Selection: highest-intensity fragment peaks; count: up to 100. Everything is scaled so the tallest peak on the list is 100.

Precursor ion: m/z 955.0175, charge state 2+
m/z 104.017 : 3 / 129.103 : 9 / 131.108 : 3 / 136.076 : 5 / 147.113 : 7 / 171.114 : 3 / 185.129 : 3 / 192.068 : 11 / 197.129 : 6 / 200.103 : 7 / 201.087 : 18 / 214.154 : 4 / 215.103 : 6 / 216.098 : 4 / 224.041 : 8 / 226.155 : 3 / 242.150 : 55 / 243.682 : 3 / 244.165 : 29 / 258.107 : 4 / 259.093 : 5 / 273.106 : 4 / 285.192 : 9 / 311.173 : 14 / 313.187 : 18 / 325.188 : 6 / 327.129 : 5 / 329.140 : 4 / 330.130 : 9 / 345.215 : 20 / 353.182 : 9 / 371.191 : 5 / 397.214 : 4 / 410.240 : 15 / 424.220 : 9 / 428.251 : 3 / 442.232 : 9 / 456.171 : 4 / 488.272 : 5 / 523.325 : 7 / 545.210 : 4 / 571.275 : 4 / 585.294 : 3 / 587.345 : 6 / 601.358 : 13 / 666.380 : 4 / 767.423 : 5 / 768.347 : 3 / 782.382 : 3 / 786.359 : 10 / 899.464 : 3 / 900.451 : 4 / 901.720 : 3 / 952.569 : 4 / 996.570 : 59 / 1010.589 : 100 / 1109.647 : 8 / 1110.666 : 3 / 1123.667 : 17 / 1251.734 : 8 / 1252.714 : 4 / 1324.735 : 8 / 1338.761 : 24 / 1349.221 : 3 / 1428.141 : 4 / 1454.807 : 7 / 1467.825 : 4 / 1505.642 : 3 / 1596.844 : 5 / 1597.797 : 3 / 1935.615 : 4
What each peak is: y9 at 1010.59, b3 at 242.15, y2 at 244.17, y12 at 1338.76, y3 at 345.22, b4 at 313.19, internal AE at 201.09, y10 at 1123.67, internal PNVV at 410.24, internal PNV at 311.17, y5 at 601.36, b8 at 786.36, b5-H2O at 424.22, a4 at 285.19, y1-H2O at 129.10, internal AEE at 330.13, b5 at 442.23, y11 at 1251.73, internal PNVVL at 523.33, y1 at 147.11, internal IPN at 325.19, y4 at 488.27, internal GLAE at 371.19, y14 at 1596.84, internal EE at 259.09, y13 at 1467.83, b6 at 571.28, internal SQ at 216.10, internal PNVVLE(+14.02) at 666.38, a3 at 214.15, internal GL at 171.11, y2-H2O at 226.16, b8-H2O at 768.35, internal LA at 185.13
Proposed sequence: AGLAEESQIPNVVLE(+14.02)TPK, probability 0.90
Mods: methylation on E15
Chemical formula: C84H141N21O29
Precursor mass error: +0.0 ppm
Matched intensity: 66%
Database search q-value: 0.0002
Stretches of unproven order: A1-L3, P10-V13

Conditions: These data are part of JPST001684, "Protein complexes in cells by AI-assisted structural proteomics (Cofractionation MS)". Sample origin: Bacillus subtilis subsp. subtilis str. 168. Sample conditions: strain: 168. The sample was digested using trypsin. Instrument used: Q Exactive.